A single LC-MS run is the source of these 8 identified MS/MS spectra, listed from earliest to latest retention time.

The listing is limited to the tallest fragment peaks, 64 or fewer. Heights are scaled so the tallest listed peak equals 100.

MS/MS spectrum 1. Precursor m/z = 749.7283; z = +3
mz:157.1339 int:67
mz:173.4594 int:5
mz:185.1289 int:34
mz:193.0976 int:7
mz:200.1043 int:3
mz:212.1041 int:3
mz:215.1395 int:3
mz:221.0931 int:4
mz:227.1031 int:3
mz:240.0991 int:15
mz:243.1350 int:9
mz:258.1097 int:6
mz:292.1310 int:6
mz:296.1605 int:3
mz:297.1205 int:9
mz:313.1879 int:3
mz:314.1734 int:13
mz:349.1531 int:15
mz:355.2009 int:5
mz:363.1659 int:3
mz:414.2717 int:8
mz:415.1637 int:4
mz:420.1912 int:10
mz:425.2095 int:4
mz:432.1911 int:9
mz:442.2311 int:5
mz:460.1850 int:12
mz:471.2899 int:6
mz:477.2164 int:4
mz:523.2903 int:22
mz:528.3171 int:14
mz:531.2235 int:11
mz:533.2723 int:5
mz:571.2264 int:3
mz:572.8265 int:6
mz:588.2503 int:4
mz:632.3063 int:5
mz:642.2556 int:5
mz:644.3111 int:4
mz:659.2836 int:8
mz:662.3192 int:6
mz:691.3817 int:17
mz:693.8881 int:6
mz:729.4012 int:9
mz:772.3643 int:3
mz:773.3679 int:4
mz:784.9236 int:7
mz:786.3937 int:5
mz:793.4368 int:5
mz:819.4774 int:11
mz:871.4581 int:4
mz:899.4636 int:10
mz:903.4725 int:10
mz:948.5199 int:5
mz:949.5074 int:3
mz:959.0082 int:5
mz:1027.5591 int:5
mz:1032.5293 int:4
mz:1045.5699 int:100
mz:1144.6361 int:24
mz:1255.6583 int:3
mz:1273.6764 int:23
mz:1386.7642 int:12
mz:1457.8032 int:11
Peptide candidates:
1. AIEQGYQALEVPEKYGGPGLK [99%]
PTMs: none | Formula: C102H159N25O32 | Theoretical neutral mass: 2246.1583 Da | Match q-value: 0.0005 | From protein: Acyl-CoA dehydrogenase, C-terminal domain protein (acdA, D5REL3) | Residues: 45-65 | Measured neutral mass: 2246.163 Da
Peak annotations:
157.1339: a_2
185.1289: b_2
193.0976: int GY-CO
200.1043: int QA
212.1041: int GGP
215.1395: int IE-CO
221.0931: int GY
227.1031: int PE
240.0991: int EQ-H2O
243.1350: int IE
258.1097: int EQ
292.1310: int YQ
296.1605: b_3-H2O
313.1879: int QAL
314.1734: b_3
349.1531: int QGY
355.2009: int PEK
363.1659: int YQA
414.2717: y_4
420.1912: int GYQA
425.2095: b_4-NH3
442.2311: b_4
471.2899: y_5
523.2903: y_10++
528.3171: y_6
572.8265: y_11++
632.3063: int PEKYGG
644.3111: b_6-H2O
662.3192: b_6
691.3817: y_7
693.8881: y_13++
729.4012: y_14++
772.3643: b_7-H2O
784.9236: y_15-NH3++
793.4368: y_15++
819.4774: y_8
903.4725: y_17++
948.5199: y_9
959.0082: y_18-NH3++
1027.5591: y_10-H2O
1045.5699: y_10
1144.6361: y_11
1255.6583: y_12-H2O
1273.6764: y_12
1386.7642: y_13
1457.8032: y_14

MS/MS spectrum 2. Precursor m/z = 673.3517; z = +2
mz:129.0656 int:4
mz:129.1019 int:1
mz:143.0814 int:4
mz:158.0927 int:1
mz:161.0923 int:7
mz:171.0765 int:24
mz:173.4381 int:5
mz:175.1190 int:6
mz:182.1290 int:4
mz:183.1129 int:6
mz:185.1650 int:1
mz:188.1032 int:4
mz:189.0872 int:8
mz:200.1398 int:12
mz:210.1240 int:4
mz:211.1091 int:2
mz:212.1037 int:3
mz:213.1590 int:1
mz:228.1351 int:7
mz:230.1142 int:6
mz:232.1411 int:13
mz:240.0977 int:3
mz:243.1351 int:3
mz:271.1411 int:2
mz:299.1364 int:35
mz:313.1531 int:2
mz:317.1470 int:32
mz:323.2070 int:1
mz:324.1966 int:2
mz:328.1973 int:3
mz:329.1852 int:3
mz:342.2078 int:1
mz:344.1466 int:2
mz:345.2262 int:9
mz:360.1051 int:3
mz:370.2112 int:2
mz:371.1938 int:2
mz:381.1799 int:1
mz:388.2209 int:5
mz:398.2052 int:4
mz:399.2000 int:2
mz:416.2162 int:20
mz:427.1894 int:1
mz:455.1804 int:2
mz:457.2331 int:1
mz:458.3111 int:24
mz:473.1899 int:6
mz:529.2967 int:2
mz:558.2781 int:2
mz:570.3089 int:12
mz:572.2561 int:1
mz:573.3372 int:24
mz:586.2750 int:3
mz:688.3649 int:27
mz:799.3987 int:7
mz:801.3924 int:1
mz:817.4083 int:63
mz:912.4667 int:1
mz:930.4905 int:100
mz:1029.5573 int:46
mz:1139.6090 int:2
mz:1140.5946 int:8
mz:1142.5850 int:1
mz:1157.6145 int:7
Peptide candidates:
1. STQVIEDDILGR [99%]
PTMs: none | Formula: C56H96N16O22 | Theoretical neutral mass: 1344.6885 Da | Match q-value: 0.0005 | Measured neutral mass: 1344.689 Da
Peak annotations:
158.0927: y_1-NH3
161.0923: a_2
171.0765: b_2-H2O
175.1190: y_1
185.1650: int VI-CO
189.0872: b_2
200.1398: int QV-CO
212.1037: int TQ-H2O
213.1590: int VI
228.1351: int QV
230.1142: int TQ
232.1411: y_2
243.1351: int IE
299.1364: b_3-H2O
317.1470: b_3
328.1973: y_3-NH3
329.1852: int TQV
344.1466: int DDI
345.2262: y_3
360.1051: int EDD
388.2209: a_4
398.2052: b_4-H2O
416.2162: b_4
457.2331: y_8-NH3++
458.3111: y_4
473.1899: int IEDD
529.2967: b_5
570.3089: y_10-H2O++
573.3372: y_5
688.3649: y_6
799.3987: y_7-H2O
817.4083: y_7
930.4905: y_8
1029.5573: y_9
1139.6090: y_10-H2O
1140.5946: y_10-NH3
1157.6145: y_10

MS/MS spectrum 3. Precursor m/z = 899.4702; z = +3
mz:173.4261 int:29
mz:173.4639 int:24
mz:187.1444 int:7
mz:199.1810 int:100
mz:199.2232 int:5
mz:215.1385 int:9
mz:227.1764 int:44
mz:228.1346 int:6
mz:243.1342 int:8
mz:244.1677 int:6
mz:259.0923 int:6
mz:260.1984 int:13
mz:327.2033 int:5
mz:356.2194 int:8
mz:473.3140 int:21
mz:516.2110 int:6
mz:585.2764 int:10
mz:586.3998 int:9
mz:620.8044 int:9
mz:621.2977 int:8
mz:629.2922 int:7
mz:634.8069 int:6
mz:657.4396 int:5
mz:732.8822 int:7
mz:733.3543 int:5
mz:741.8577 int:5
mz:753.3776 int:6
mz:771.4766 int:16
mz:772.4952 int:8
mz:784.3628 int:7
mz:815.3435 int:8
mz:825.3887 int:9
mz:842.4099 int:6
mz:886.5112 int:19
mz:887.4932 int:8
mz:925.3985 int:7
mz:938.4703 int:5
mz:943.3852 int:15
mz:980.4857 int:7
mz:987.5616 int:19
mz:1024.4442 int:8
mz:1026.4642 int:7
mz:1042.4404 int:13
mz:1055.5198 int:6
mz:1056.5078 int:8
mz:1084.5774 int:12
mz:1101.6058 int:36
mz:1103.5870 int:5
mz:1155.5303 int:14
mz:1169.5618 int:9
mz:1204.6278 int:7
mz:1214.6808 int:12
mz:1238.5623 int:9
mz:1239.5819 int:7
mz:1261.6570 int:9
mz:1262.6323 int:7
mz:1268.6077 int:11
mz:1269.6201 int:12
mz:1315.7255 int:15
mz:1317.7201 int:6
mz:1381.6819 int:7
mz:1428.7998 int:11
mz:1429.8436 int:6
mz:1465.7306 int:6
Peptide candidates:
1. IIEEAM(+15.99)NSHQVLTLNTDNALNVIK [99%]
PTMs: oxidation on M6 | Formula: C115H194N32O40S | Theoretical neutral mass: 2695.3851 Da | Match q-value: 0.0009 | From protein: 1-deoxy-D-xylulose 5-phosphate reductoisomerase (dxr, Q8R622) | Residues: 348-371 | Measured neutral mass: 2695.389 Da
Peak annotations:
187.1444: int LT-CO
199.1810: a_2
215.1385: int LT
227.1764: b_2
228.1346: int QV
243.1342: int IE
259.0923: int EE
260.1984: y_2
327.2033: int LNV
356.2194: b_3
473.3140: y_4
585.2764: b_10++
586.3998: y_5
634.8069: b_11++
657.4396: y_6
733.3543: b_13-NH3++
741.8577: b_13++
753.3776: b_7-CH4SO
771.4766: y_7
886.5112: y_8
987.5616: y_9
1024.4442: b_9-NH3
1084.5774: y_10-NH3
1101.6058: y_10
1169.5618: b_21++
1214.6808: y_11
1268.6077: b_11
1269.6201: b_11 isotope
1315.7255: y_12
1381.6819: b_12
1428.7998: y_13
1465.7306: b_13-NH3

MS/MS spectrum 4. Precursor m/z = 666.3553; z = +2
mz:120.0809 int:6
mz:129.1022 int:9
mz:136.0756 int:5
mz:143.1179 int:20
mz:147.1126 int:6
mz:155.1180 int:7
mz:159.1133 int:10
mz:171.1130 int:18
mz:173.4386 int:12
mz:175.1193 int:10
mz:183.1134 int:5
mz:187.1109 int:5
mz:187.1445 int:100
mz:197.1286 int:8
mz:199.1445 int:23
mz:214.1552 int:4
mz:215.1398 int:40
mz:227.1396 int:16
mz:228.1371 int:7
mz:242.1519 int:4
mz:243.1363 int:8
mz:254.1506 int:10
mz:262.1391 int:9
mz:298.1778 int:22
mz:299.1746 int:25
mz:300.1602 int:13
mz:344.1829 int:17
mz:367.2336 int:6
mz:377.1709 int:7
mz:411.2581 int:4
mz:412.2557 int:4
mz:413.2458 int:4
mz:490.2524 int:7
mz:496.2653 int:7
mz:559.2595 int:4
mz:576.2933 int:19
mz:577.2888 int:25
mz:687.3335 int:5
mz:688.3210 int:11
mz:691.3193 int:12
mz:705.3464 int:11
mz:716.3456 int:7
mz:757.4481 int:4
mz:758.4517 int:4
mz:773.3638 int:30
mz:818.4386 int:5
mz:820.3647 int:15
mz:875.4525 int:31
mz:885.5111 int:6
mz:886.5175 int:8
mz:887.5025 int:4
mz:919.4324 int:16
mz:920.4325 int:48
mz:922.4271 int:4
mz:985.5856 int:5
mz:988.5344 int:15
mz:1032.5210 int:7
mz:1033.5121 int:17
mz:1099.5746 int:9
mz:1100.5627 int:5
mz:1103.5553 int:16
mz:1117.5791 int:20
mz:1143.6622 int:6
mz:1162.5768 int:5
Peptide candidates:
1. TIELGIQSLDDK [99%]
PTMs: none | Formula: C57H98N14O22 | Theoretical neutral mass: 1330.6980 Da | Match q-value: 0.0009 | From protein: Radical SAM domain protein (HMPREF0397_0807, D5RC72) | Residues: 116-127 | Measured neutral mass: 1330.696 Da
Peak annotations:
129.1022: y_1-H2O
147.1126: y_1
187.1445: a_2
197.1286: b_2-H2O
215.1398: b_2
262.1391: y_2
344.1829: b_3
377.1709: y_3
490.2524: y_4
577.2888: y_5
687.3335: y_6-H2O
688.3210: y_6-NH3
705.3464: y_6
818.4386: y_7
875.4525: y_8
988.5344: y_9
1099.5746: y_10-H2O
1100.5627: y_10-NH3
1117.5791: y_10
Likely interfering peptide: AVQIFGGYGYTR, charge 2, m/z 666.34; its peaks: b_2 171.1130, y_1 175.1193, b_3 299.1746, b_4 412.2557, y_7 773.3638, y_8 920.4325, y_9 1033.5121

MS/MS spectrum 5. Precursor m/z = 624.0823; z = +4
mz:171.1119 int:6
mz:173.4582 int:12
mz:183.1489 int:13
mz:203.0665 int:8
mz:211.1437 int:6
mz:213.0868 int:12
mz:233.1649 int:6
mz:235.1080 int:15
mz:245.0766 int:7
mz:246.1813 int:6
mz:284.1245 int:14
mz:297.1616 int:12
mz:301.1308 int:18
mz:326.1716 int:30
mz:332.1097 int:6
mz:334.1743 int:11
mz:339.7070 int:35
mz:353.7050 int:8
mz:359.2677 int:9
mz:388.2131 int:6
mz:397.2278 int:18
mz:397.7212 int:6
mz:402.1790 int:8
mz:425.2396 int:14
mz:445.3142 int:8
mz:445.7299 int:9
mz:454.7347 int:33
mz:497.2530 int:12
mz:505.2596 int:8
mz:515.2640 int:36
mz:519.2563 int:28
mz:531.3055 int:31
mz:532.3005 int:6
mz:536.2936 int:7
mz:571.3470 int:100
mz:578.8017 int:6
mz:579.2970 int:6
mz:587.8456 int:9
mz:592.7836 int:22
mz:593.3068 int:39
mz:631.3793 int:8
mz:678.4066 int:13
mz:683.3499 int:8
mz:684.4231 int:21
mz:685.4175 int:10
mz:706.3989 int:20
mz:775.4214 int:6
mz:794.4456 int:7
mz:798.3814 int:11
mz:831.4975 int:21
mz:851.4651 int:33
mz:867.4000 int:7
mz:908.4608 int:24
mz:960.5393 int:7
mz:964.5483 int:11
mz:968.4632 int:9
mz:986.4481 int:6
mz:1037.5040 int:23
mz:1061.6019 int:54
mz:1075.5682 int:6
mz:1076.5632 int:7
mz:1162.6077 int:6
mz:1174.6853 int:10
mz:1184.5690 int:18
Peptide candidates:
1. HYTLPADSTYAVLPIGYADGLKK [99%]
PTMs: none | Formula: C116H177N27O34 | Theoretical neutral mass: 2492.2951 Da | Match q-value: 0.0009 | From protein: Alanine racemase (alr, Q8RGA2) | Residues: 254-276 | Measured neutral mass: 2492.300 Da
Peak annotations:
284.1245: int PAD
301.1308: b_2
334.1743: int YAV
397.7212: y_7++
402.1790: b_3
445.3142: y_4
497.2530: b_4-H2O
515.2640: b_4
531.3055: y_10++
587.8456: y_11++
631.3793: y_6
683.3499: b_6
794.4456: y_7
798.3814: b_7
851.4651: y_8
867.4000: b_8-H2O
964.5483: y_9
1061.6019: y_10
1174.6853: y_11

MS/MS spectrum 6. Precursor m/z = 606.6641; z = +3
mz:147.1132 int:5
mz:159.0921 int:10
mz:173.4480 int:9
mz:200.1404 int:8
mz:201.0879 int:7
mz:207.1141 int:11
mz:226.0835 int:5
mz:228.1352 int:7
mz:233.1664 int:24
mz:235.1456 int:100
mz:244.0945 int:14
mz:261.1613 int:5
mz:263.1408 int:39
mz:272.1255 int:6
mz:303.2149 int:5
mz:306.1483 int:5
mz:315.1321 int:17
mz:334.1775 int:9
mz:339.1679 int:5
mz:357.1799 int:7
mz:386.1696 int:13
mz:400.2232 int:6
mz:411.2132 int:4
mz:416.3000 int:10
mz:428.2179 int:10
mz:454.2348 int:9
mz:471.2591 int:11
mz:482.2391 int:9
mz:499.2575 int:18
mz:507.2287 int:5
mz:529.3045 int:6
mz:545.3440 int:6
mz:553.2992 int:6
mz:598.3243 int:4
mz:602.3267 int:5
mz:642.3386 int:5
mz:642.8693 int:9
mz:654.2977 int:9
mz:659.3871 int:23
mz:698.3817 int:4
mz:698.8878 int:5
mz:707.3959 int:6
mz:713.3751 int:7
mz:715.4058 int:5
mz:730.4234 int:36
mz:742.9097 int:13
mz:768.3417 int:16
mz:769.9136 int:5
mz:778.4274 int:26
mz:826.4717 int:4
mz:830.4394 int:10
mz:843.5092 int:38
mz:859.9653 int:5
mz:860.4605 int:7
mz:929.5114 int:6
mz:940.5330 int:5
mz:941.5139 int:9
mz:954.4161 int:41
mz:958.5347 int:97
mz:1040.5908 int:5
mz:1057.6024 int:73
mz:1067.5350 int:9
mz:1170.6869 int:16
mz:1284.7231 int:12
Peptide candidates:
1. VYAAENLVDLANELRK [99%]
PTMs: none | Formula: C80H132N22O26 | Theoretical neutral mass: 1816.9683 Da | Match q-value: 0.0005 | From protein: Uncharacterized protein (HMPREF0397_0003, D5R9W8) | Residues: 206-221 | Measured neutral mass: 1816.970 Da
Peak annotations:
147.1132: y_1
200.1404: y_3-NH3++
201.0879: int AE
226.0835: int EN-H2O
228.1352: int NL
235.1456: a_2
244.0945: int EN
263.1408: b_2
272.1255: int AAE
303.2149: y_2
306.1483: int YAA
315.1321: int AEN
334.1775: b_3
339.1679: int ENL-H2O
357.1799: int ENL
386.1696: int AAEN
416.3000: y_3
428.2179: int AENL
471.2591: y_8-NH3++
529.3045: y_9++
545.3440: y_4
642.8693: y_11++
659.3871: y_5
698.3817: y_12-H2O++
698.8878: y_12-H2O++ isotope
707.3959: y_12++
730.4234: y_6
742.9097: y_13++
769.9136: y_14-NH3++
778.4274: y_14++
843.5092: y_7
859.9653: y_15++
860.4605: b_8
940.5330: y_8-H2O
941.5139: y_8-NH3
958.5347: y_8
1057.6024: y_9
1170.6869: y_10
1284.7231: y_11

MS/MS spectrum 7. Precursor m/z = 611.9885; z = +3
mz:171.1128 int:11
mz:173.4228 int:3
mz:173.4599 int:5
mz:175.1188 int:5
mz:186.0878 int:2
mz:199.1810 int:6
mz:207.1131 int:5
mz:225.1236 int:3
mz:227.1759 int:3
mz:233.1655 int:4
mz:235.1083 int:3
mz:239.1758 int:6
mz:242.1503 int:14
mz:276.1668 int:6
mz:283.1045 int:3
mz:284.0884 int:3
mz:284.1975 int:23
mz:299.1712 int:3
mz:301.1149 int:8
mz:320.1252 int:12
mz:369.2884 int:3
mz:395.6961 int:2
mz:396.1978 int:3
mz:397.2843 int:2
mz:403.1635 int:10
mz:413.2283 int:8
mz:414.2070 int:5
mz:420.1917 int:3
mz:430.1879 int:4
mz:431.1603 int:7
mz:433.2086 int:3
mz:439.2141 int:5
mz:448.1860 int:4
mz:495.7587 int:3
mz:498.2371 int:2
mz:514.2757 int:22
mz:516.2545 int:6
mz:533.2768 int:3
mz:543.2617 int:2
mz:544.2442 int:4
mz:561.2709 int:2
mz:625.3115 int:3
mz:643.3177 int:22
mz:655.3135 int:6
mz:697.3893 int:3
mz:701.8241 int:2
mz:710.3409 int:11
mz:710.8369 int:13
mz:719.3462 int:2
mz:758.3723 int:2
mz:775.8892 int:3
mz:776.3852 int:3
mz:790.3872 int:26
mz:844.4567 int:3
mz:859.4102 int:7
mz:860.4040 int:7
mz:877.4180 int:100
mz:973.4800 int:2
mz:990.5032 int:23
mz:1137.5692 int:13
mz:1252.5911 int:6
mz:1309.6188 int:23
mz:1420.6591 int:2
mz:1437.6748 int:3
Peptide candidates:
1. LGILQGDFISFETHTR [99%]
PTMs: none | Formula: C83H128N22O25 | Theoretical neutral mass: 1832.9421 Da | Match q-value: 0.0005 | From protein: M42 glutamyl aminopeptidase (yhfE, D5RA41) | Residues: 160-175 | Measured neutral mass: 1832.944 Da
Peak annotations:
171.1128: b_2
175.1188: y_1
186.0878: int QG
199.1810: int IL-CO
207.1131: y_3++
227.1759: int IL
235.1083: int SF
242.1503: int LQ
276.1668: y_2
284.1975: b_3
299.1712: int LQG
301.1149: int QGD
320.1252: int GDF
369.2884: a_4
395.6961: y_6++
396.1978: y_3-NH3
397.2843: b_4
413.2283: y_3
433.2086: int GDFI
439.2141: y_7++
448.1860: int QGDF
495.7587: y_8++
514.2757: y_4
625.3115: y_5-H2O
643.3177: y_5
655.3135: y_11++
697.3893: b_7
710.3409: y_12-H2O++
710.8369: y_12-NH3++
719.3462: y_12++
775.8892: y_13++
776.3852: y_13++ isotope
790.3872: y_6
844.4567: b_8
859.4102: y_7-H2O
877.4180: y_7
973.4800: y_8-NH3
990.5032: y_8
1137.5692: y_9
1252.5911: y_10
1309.6188: y_11
1420.6591: y_12-NH3
1437.6748: y_12

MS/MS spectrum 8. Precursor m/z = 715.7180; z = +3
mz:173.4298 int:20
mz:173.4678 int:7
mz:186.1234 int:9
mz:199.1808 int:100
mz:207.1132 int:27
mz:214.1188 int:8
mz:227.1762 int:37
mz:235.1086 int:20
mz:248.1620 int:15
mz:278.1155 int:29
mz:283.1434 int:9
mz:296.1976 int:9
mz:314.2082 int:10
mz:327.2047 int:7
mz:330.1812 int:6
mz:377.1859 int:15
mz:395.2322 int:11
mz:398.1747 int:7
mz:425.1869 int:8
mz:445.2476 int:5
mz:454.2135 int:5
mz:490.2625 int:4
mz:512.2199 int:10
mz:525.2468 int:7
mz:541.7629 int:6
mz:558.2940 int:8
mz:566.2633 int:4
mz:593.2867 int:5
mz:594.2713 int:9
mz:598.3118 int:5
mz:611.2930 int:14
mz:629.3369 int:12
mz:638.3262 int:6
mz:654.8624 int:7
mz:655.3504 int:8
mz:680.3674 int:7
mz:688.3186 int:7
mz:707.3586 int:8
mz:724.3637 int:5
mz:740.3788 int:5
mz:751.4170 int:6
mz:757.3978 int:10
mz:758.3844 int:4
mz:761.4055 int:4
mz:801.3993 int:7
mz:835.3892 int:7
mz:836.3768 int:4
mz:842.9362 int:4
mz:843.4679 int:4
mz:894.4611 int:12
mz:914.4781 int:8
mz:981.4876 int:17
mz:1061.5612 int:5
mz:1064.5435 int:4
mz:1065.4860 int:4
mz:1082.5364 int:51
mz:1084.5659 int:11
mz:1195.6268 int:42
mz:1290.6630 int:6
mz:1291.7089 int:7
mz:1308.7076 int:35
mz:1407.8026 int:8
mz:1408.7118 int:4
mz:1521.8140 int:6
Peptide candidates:
1. LLSFYNVLITSHQAYFTK [99%]
PTMs: none | Formula: C103H153N23O27 | Theoretical neutral mass: 2144.1306 Da | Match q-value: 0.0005 | Measured neutral mass: 2144.132 Da
Peak annotations:
186.1234: int NV-CO
199.1808: a_2
207.1132: int SF-CO
214.1188: int NV
227.1762: b_2
235.1086: int SF
248.1620: y_2
278.1155: int YN
296.1976: b_3-H2O
314.2082: b_3
327.2047: int NVL
377.1859: int YNV
395.2322: y_3
398.1747: int SFY
425.1869: int FYN
512.2199: int SFYN
541.7629: y_9++
558.2940: y_4
598.3118: y_10++
629.3369: y_5
654.8624: y_11++
740.3788: y_6-NH3
757.3978: y_6
761.4055: y_13++
842.9362: y_14++
894.4611: y_7
981.4876: y_8
1064.5435: y_9-H2O
1065.4860: y_9-NH3
1082.5364: y_9
1195.6268: y_10
1290.6630: y_11-H2O
1308.7076: y_11
1521.8140: y_13

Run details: Species of origin: Fusobacterium nucleatum subsp. nucleatum ATCC 23726. Experimental condition: strain: ATCC 23726. enzyme=trypsin. Instrument: Orbitrap Fusion (fragmentation by HCD).